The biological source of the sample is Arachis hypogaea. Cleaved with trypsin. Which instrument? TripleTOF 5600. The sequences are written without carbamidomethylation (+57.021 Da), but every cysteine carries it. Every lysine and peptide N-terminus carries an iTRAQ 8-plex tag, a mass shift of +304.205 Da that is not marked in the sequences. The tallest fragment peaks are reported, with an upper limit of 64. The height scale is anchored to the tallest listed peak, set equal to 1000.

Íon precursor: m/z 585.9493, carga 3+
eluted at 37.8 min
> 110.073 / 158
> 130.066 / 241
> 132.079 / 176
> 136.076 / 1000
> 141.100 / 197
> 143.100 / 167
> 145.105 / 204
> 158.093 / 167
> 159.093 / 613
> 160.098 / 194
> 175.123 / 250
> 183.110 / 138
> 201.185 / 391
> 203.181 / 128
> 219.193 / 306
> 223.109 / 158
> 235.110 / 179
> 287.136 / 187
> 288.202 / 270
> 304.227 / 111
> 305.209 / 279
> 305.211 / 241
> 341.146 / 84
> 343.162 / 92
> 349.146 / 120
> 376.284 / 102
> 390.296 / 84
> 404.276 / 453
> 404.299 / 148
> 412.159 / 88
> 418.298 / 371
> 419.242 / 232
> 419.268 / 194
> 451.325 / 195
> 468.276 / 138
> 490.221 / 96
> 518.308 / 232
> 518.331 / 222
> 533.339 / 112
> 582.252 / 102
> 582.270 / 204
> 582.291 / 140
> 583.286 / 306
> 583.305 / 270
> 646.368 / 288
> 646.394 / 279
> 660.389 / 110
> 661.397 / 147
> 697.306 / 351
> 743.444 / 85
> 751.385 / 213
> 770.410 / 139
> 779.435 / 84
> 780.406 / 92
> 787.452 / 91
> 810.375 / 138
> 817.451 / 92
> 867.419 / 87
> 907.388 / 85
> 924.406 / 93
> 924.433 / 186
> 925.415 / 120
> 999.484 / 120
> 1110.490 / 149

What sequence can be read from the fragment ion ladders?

Since the precursor at m/z 585.9493 has charge 3+, its neutral mass is 1754.826 Da.

y series | from C-terminus | start H2O + H+ (19.018):
y? 582.270: +563.252 = a gap of unknown composition
y? 697.306: +115.036 = D
y? 810.375: +113.069 = L/I
y? 924.433: +114.058 = N
MH+ minus the last y ion: 831.40 = a gap of unknown composition

b-ion ladder, read starting at the N-terminus, from a single proton (1.007):
b1 404.276: +403.269 = V with the terminal +304.21
b2 518.331: +114.055 = N
b3 646.394: +128.063 = Q

Given the precursor mass, the b ion at 646.394 and the y ion at 924.433 break bonds that are 186.01 apart: W

Partial sequence: VNQWNLD[gap 563.252]. I and L are not distinguished.

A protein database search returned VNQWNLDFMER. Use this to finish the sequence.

Gap 563.252 -> FMER (563.253)
Peptide mass: 1754.872 Da (calculated).

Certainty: almost certain
Peak annotations:
mz,ion
158.093,y1-NH3+
159.093,imm. W
160.098,imm. W isotope
287.136,y2-NH3+
305.211,intact tag
343.162,int(NLD)
349.146,y5++
376.284,a1+
404.276,b1+
518.331,b2+
582.270,y4+
646.394,b3+
697.306,y5+
810.375,y6+
907.388,y7-NH3+
924.433,y7+
1110.490,y8+